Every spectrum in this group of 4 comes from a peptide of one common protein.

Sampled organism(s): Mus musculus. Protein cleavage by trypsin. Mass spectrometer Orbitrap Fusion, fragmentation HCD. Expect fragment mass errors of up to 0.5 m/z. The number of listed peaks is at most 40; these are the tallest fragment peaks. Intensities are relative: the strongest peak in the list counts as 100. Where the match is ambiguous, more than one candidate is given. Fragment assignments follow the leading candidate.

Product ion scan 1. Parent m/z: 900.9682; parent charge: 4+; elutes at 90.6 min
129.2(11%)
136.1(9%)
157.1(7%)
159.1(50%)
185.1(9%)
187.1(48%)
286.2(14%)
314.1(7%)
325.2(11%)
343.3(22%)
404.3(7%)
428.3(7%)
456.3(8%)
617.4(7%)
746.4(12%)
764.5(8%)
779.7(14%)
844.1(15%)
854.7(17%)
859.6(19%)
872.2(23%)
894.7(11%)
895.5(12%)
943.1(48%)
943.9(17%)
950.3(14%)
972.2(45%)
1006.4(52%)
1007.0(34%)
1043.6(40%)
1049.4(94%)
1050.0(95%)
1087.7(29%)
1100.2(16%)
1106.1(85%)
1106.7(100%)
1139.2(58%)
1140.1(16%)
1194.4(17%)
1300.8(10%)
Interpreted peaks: {"y4": 404.3, "y6 +NV": 617.4, "y7 +E": 746.4, "y8 +I": 859.6, "y10 +AI": 1043.6, "y12 +QE": 1300.8, "y14^2 +KE": 779.7, "y22^3": 844.1, "y25^3 +PAE": 943.1, "y26^3 +S": 972.2, "y27^3 +C": 1006.4, "y28^3 +E": 1049.4, "y30^3 +GI": 1106.1, "y31^3 +V": 1139.2, "b2 +SV": 187.1, "b3 +V": 286.2, "b4 +G": 343.3, "b5 +I": 456.3, "y1-18": 129.2, "b4-18": 325.2, "a2": 159.1, "a5": 428.3}
Proposed sequence: SVVGIECSPAESPERELFLKEQEAIIENVGSLK (99%)

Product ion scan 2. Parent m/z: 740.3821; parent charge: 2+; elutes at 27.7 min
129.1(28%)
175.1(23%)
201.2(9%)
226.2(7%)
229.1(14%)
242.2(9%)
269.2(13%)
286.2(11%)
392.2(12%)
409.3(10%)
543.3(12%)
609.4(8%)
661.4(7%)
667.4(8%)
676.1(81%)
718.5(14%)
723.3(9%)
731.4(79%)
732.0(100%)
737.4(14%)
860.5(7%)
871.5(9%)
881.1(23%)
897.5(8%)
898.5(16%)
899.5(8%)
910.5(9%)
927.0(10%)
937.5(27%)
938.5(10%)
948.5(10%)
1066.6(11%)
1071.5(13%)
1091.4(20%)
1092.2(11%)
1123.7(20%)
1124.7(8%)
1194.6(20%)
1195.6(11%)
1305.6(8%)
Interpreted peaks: {"y1 +R": 175.1, "y3 +FS": 409.3, "y5 +TV": 609.4, "y6 +Q": 737.4, "y8 +SL": 937.5, "y9 +E": 1066.6, "y10 +Q": 1194.6, "y11^2 +R": 676.1, "b2 +ER": 286.2, "b4 +QE": 543.3, "b7 +SLQ": 871.5, "b9 +TV": 1071.5, "b11 +FS": 1305.6, "y3-17": 392.2, "b2-17": 269.2, "p-18^2": 731.4, "y8 13C": 938.5, "y10 13C": 1195.6}
Proposed sequence: ERQESLQTVFSR (99%)

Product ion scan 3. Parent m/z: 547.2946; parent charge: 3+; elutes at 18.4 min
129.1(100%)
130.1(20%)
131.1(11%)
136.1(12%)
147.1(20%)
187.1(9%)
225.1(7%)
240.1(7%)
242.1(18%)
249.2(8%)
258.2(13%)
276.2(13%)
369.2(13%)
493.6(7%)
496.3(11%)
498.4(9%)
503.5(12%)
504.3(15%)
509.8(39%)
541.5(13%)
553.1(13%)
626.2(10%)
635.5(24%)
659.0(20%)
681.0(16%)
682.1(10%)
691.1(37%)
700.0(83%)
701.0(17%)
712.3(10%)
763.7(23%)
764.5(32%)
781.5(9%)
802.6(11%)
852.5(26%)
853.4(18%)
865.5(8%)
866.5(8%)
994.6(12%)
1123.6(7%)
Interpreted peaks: {"y1 +K": 147.1, "y2 +E": 276.2, "y7": 865.5, "y8 +E": 994.6, "y10^2 +FQ": 635.5, "y11^2 +E": 700.0, "y12^2 +K": 763.7, "y12^3": 509.8, "b2 +LK": 242.1, "y1-18": 129.1, "y2-18": 258.2, "y11-18^2": 691.1, "b2-17": 225.1, "b8-18^2": 496.3, "b10^2 or y10-18^2": 626.2, "p-18^3": 541.5}
Proposed sequence: LKEFQESFKNIEK (99%)

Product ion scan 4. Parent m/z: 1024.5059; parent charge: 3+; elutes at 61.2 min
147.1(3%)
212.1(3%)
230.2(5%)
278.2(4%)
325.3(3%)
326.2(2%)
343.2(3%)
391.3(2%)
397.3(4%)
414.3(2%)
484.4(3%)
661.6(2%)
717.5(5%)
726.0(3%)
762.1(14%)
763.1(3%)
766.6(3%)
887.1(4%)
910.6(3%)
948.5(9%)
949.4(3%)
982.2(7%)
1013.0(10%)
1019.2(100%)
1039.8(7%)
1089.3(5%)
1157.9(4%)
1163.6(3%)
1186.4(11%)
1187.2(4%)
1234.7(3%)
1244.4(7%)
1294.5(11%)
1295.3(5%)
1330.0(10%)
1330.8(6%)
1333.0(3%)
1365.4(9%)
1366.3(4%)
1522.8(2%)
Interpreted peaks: {"y1 +K": 147.1, "y2 +M": 278.2, "y3 +L": 391.3, "y7^2": 484.4, "y12": 1522.8, "y12^2": 762.1, "y17^2": 1039.8, "y18^2 +V": 1089.3, "y19^2 +H": 1157.9, "y22^2 +TDG": 1294.5, "y23^2 +A": 1330.0, "y23^3": 887.1, "y24^2 +A": 1365.4, "y24^3": 910.6, "y25^3 +L": 948.5, "b2 +QT": 230.2, "b3 +L": 343.2, "b4 +A": 414.3, "b14^2": 726.0, "y21-18^2": 1234.7, "b2-18": 212.1, "b3-18": 325.3, "y20^2 or b22-18^2": 1186.4}
Proposed sequence: QTLAATDGHVDVNQVPETLDRQYELMK (99%)

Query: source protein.
Microtubule-actin cross-linking factor 1, isoforms 1/2/3/4 (Macf1, Q9QXZ0).